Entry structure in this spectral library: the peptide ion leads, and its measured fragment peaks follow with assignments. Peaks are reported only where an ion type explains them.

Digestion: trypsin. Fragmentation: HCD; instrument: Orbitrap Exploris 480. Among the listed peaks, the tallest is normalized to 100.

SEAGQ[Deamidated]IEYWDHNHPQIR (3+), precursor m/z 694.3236
[110.071, 17] (Imm-H);[129.066, 11] (int AG);[136.076, 12] (Imm-Y);[159.092, 10] (Imm-W);[175.119, 22] (y1+);[187.071, 12] (int GQ[Deamidated]);[189.087, 100] (a2+);[217.082, 100] (b2+);[243.134, 12] (int Q[Deamidated]I);[258.108, 25] (int EAG)
[288.120, 12] (b3+);[288.203, 6] (y2+);[300.155, 6] (int GQ[Deamidated]I);[345.140, 6] (b4+);[451.240, 18] (y7++);[474.183, 7] (b5+);[508.756, 9] (y8++);[513.314, 73] (y4+);[601.794, 19] (y9++);[650.374, 21] (y5+)
[683.325, 38] (y10++);[738.842, 13] (y11-H2O++);[739.340, 15] (y11-NH3++);[747.846, 41] (y11++);[764.415, 17] (y6+);[804.393, 37] (y12++);[868.912, 10] (y13++);[888.417, 7] (y14-H2O++);[897.420, 44] (y14++);[901.474, 25] (y7+)
[923.939, 8] (y15-H2O++);[924.423, 13] (y15-NH3++);[932.940, 59] (y15++);[1016.501, 19] (y8+);[1202.578, 17] (y9+);[1365.643, 7] (y10+);[1494.693, 5] (y11+)
Estimated probability: 99%